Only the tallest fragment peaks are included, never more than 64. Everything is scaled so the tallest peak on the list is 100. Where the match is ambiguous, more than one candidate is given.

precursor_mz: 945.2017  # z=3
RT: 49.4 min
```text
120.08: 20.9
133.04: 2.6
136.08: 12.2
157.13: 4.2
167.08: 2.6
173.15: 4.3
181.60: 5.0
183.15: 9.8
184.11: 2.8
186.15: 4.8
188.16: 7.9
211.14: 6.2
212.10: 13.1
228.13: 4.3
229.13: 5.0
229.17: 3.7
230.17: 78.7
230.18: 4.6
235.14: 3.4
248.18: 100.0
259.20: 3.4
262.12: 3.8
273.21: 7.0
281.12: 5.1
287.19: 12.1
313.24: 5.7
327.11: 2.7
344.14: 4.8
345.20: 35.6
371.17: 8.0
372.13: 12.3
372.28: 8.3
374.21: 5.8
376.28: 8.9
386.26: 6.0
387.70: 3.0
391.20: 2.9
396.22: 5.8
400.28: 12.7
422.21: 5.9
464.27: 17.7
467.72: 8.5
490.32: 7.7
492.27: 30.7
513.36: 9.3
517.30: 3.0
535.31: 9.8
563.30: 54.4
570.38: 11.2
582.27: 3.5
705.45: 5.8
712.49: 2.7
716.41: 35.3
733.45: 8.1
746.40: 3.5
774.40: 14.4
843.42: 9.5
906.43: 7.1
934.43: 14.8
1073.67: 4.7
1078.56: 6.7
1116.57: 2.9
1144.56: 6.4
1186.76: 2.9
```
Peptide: [TMT6plex]-DFAPNC[Carbamidomethyl]PLYVQILK[TMT6plex]PENK[TMT6plex]
Match confidence: 99%
Other contenders: none in contention
PTMs: a TMT 6/10/11-plex tag on the N-terminus, carbamidomethylation on C6, a TMT 6/10/11-plex tag on K14 and a TMT 6/10/11-plex tag on K18; Monoisotopic mass: 2832.5817 Da; Error: +0.6 ppm; Precursor neutral mass: 2832.583 Da; Residues the ladder does not order: P4-N5, P7-L8, Y9-I12, P15-E16
Fragment annotation:
120.08  imm(F)
133.04  imm(C(cam))
136.08  imm(Y)
230.17  cleaved tag
345.20  b1+
371.17  internal C[Carbamidomethyl]PL
372.13  internal PNC[Carbamidomethyl]
374.21  internal PLY
376.28  y1+
391.20  internal YVQ
464.27  a2+
490.32  y2+
492.27  b2+
535.31  a3+
563.30  b3+
582.27  internal PNC[Carbamidomethyl]PL
705.45  y8-H2O++
712.49  internal QILK[TMT6plex]
716.41  y4+
746.40  a5+
774.40  b5+
906.43  a6+
934.43  b6+
1073.67  y5+
1116.57  a8+
1144.56  b8+
1186.76  y6+

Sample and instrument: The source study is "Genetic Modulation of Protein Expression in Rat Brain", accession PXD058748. Derived from Rattus norvegicus. The digestion used trypsin. The measurements used Orbitrap Fusion as the mass spectrometer and HCD for fragmentation.